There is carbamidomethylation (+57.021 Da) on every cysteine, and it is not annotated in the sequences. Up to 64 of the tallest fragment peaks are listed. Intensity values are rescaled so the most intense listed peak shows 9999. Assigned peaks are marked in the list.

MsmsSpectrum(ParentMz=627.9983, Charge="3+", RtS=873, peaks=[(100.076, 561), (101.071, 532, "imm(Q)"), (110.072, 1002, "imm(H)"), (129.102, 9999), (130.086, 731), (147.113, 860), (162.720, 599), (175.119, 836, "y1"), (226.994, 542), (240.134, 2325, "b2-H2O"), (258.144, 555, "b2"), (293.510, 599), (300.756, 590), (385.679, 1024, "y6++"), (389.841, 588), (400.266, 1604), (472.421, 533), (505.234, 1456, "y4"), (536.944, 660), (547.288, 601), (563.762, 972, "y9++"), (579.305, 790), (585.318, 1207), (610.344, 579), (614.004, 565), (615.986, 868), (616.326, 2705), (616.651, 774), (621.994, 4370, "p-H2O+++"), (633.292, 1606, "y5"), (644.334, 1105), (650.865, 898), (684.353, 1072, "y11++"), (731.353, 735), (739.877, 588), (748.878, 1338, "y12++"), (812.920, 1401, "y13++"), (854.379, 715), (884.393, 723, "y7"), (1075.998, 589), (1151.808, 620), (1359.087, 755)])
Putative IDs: {"EKKELKLENHQENSR": "high, 99%"}
Calculated monoisotopic mass: 1880.9704 Da | Mass error: +1.4 ppm | Intensity explained: 38% | Bond coverage: 9 of 14 | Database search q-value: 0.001 | Protein: Cell growth-regulating nucleolar protein (LYAR, Q9NX58) | Location: 202-216

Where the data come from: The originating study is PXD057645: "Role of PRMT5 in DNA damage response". Derived from Homo sapiens. Digestion enzyme: trypsin. Spectra were acquired by HCD fragmentation; the instrument was Orbitrap Exploris 240.